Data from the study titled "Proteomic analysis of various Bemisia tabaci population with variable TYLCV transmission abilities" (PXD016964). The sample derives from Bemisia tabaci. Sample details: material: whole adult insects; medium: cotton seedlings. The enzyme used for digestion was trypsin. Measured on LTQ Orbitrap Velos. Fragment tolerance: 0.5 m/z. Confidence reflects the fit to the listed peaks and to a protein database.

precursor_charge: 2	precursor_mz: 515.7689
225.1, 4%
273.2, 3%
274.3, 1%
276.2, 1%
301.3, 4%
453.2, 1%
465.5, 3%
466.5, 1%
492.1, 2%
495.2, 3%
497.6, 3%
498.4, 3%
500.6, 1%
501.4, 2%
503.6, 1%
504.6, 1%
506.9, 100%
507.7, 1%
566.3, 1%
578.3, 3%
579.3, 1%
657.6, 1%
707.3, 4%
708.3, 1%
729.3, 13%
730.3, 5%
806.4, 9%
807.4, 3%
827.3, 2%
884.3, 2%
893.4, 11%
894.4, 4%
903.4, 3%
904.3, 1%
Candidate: HSVELGGFGK, high, 99%
Mods: none | Theoretical neutral mass: 1029.5243 Da | Error: -1.1 ppm | Share of listed intensity explained: 70% | Backbone bonds with an ion: 4 of 9 | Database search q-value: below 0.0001 | Protein: Acyl-coenzyme A thioesterase 13 (BEMITA_LOCUS6644, A0A9P0F4F6) | Precursor neutral mass: 1029.523 Da | Residues whose order the peaks leave open: L5-K10
Ion assignments: 578.3 (y6) | 707.3 (y7) | 806.4 (y8) | 893.4 (y9) | 225.1 (b2) | 506.9 (prec-18^2) | 579.3 (y6 isotope) | 708.3 (y7 isotope) | 807.4 (y8 isotope) | 894.4 (y9 isotope)